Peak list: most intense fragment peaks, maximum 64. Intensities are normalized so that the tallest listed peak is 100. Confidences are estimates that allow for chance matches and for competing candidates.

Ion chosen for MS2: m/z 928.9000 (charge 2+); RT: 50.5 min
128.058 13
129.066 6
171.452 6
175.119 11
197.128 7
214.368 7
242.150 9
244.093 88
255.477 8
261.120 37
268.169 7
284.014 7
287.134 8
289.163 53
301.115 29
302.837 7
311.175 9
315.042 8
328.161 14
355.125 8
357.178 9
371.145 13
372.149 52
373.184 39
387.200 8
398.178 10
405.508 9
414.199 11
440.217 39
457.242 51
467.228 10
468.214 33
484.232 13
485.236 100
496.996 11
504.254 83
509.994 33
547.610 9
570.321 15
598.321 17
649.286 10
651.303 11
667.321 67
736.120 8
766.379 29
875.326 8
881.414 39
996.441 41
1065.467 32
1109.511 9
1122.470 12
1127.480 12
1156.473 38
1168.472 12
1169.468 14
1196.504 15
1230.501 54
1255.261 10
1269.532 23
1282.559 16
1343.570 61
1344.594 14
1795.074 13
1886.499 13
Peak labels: y1 at 175.12, y2 at 289.16, y5 at 504.25, y6 at 667.32, y7 at 766.38, y8 at 881.41, y9 at 996.44, y10 at 1127.48, y3-17 at 373.18, int. DQI at 357.18
Rank 1: [+43.0058]-GDQIIC[+57.0215]MDDVYGGTNR
ID confidence: secure, 99%
Modified residues: carbamylation on the N-terminus and carbamidomethylation on C6; Mass error: +1.4 ppm; Intensity explained: 26%; Taxon: Homo sapiens; Measured neutral mass: 1855.785 Da; Order not fixed by the main ion series: G1-C6, G12-T14

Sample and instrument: The biological source of the sample is Homo sapiens. These are HCD spectra.